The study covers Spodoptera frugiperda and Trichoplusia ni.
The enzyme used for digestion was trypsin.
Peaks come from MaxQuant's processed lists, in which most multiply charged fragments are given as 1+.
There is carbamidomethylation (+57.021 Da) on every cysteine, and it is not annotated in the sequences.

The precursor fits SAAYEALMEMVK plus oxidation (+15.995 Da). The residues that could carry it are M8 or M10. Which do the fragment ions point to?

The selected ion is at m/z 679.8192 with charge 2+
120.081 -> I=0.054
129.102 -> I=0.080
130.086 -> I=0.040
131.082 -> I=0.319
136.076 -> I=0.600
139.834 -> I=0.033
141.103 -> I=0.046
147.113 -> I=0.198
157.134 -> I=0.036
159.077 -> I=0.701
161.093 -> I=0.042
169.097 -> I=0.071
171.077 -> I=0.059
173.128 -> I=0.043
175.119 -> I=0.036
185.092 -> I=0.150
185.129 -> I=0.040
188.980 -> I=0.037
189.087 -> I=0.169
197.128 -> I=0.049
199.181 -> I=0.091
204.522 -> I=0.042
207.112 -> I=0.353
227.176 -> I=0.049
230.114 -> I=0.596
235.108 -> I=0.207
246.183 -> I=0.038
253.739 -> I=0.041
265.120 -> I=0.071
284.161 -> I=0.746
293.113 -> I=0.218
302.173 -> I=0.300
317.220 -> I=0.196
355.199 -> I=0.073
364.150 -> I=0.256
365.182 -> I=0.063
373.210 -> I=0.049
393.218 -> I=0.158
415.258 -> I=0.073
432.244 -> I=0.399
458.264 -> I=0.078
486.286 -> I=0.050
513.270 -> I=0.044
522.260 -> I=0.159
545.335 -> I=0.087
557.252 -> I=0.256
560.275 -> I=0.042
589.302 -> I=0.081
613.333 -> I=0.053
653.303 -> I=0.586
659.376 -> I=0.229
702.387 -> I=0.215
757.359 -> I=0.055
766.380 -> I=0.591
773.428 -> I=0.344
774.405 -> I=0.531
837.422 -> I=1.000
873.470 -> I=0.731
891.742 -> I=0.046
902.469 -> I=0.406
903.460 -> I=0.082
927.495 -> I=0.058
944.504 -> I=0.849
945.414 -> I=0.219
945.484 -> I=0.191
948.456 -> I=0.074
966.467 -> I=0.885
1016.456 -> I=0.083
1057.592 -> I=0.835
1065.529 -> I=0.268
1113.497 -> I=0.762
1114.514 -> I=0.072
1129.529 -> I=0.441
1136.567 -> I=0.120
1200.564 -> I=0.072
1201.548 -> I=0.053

For y3+ at 393.218 and y4+ at 522.260, M10 gives a match and placement on M8 gives none. The modification sits at M10, so the peptide is SAAYEALMEM[+15.9949]VK.

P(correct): 0.99
Annotated peaks:
y7+ 837.42
y8+ 966.47
b2+ 159.08
imm(Y) 136.08
b3+ 230.11
y6+ 766.38
y5+ 653.30
y9+ 1129.53
y8-CH4SO+ 902.47
y7-CH4SO+ 773.43
a2+ 131.08
y9-CH4SO+ 1065.53
internal-AYE 364.15
y6-CH4SO+ 702.39
y1+ 147.11
y4+ 522.26
y3+ 393.22
y10-CH4SO+ 1136.57
y5-CH4SO+ 589.30
y1-H2O+ 129.10
y4-CH4SO+ 458.26
y8-H2O+ 948.46
y10+ 1200.56
y1-NH3+ 130.09
y2+ 246.18